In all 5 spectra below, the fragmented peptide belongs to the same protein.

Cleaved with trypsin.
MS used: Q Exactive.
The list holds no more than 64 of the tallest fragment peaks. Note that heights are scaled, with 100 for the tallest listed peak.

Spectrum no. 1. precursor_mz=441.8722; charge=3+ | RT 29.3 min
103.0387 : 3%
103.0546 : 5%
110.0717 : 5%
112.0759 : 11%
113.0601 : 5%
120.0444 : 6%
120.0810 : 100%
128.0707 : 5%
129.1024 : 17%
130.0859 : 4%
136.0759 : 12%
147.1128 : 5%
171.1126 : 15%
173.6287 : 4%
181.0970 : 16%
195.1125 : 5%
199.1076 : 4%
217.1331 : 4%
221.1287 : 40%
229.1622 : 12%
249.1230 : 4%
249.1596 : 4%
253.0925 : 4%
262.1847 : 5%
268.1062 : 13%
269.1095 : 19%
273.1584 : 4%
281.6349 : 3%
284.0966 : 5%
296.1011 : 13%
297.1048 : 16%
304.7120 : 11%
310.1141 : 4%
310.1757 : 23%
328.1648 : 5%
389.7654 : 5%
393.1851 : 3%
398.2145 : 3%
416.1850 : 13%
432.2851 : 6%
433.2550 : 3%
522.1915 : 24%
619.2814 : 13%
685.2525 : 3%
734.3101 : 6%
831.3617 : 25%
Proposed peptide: FPTFPDGHDYK - 99%
Marked peaks: 110.0717 -> immonium H; 120.0810 -> immonium F; 129.1024 -> y1-H2O; 130.0859 -> y1-NH3; 136.0759 -> immonium Y; 147.1128 -> y1; 171.1126 -> internal-PT-CO; 181.0970 -> internal-PT-H2O; 199.1076 -> internal-PT; 217.1331 -> a2; 221.1287 -> internal-TF-CO; 249.1230 -> internal-TF; 253.0925 -> internal-HD; 281.6349 -> y4++; 310.1141 -> internal-DGH; 310.1757 -> y2; 328.1648 -> b3-H2O; 416.1850 -> y7++; 522.1915 -> internal-PDGHD; 619.2814 -> y5; 685.2525 -> internal-PDGHDY; 734.3101 -> y6; 831.3617 -> y7

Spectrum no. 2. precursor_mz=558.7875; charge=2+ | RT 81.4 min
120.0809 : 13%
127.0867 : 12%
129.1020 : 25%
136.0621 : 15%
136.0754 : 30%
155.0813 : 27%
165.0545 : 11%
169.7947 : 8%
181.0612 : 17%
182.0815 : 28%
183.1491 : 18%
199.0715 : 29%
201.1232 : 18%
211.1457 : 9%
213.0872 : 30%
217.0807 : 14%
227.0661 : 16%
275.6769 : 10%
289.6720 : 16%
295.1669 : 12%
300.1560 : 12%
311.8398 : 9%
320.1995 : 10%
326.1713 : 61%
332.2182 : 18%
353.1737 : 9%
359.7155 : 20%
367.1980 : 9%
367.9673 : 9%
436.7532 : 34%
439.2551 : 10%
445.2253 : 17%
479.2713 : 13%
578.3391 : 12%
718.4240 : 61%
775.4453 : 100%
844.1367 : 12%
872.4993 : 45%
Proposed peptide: EDPGPARVIY - 99%
Marked peaks: 127.0867 -> internal-PG-CO; 136.0754 -> immonium Y; 155.0813 -> internal-PG; 182.0815 -> y1; 213.0872 -> internal-DP; 217.0807 -> a2; 227.0661 -> b2-H2O; 295.1669 -> y2; 353.1737 -> b7-H2O++; 359.7155 -> y6++; 436.7532 -> y8++; 479.2713 -> internal-PGPAR; 578.3391 -> internal-PGPARV; 718.4240 -> y6; 775.4453 -> y7; 872.4993 -> y8

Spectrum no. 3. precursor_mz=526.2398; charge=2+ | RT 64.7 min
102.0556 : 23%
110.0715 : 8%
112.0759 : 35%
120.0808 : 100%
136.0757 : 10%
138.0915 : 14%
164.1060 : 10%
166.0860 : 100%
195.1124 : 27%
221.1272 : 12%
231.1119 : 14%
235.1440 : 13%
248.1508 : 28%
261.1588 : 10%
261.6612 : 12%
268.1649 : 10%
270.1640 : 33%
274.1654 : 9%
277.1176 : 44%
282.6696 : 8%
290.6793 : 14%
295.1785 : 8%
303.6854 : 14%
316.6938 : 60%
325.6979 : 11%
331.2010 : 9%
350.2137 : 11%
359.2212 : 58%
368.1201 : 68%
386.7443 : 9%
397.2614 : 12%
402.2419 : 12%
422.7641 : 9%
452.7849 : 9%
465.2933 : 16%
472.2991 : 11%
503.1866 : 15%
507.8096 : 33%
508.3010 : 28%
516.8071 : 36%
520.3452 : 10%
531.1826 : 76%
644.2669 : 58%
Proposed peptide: DDHYLLEF - 95%
Marked peaks: 102.0556 -> immonium E; 110.0715 -> immonium H; 120.0808 -> immonium F; 136.0757 -> immonium Y; 166.0860 -> y1; 277.1176 -> y2-H2O; 368.1201 -> b3; 503.1866 -> a4; 531.1826 -> b4; 644.2669 -> b5

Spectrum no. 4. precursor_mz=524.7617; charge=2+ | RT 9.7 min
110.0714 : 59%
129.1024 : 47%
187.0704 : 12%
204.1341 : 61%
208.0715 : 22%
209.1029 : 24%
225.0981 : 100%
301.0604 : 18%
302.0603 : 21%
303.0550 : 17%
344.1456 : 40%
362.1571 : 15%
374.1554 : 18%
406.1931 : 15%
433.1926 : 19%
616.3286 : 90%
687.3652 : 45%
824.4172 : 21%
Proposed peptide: SHHAPLSDGK - 99%
Marked peaks: 110.0714 -> immonium H; 129.1024 -> y1-H2O; 204.1341 -> y2; 209.1029 -> internal-HA; 225.0981 -> b2; 344.1456 -> b3-H2O; 362.1571 -> b3; 406.1931 -> y4; 433.1926 -> b4; 616.3286 -> y6; 687.3652 -> y7; 824.4172 -> y8

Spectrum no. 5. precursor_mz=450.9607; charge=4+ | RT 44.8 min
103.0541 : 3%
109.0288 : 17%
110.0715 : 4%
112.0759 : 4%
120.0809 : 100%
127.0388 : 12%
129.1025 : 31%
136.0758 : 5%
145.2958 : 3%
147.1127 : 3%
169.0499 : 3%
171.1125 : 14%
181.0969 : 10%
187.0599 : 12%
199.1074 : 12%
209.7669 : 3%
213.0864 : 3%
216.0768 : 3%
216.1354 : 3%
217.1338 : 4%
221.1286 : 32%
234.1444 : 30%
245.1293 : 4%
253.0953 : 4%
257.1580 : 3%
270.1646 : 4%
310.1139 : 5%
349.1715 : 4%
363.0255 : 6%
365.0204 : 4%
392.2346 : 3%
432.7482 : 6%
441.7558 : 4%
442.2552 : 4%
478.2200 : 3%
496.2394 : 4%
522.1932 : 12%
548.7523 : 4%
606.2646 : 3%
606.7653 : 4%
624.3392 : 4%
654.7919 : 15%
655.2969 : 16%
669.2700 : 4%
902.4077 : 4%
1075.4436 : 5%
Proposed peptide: FPTFPDGHDYKFDSK - 99%
Marked peaks: 110.0715 -> immonium H; 120.0809 -> immonium F; 129.1025 -> y1-H2O; 136.0758 -> immonium Y; 147.1127 -> y1; 171.1125 -> internal-PT-CO; 181.0969 -> internal-PT-H2O; 199.1074 -> internal-PT; 213.0864 -> internal-PD; 216.1354 -> y2-H2O; 217.1338 -> a2; 234.1444 -> y2; 245.1293 -> b2; 310.1139 -> internal-DGH; 349.1715 -> y3; 496.2394 -> y4; 522.1932 -> internal-PDGHD; 548.7523 -> y9++; 606.2646 -> y10++; 606.7653 -> y10++ iso1; 624.3392 -> y5; 654.7919 -> y11++; 655.2969 -> y11++ iso1; 902.4077 -> y7

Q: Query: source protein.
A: Ribonuclease mitogillin (mitF, P67875, Aspergillus fumigatus).

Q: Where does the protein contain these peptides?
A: SHHAPLSDGK (60-69), DDHYLLEF (116-123), FPTFPDGHDYK (123-133), FPTFPDGHDYKFDSK (123-137), EDPGPARVIY (141-150).

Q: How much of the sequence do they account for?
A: Residues covered: 42; residues in the protein: 176; coverage: 24%.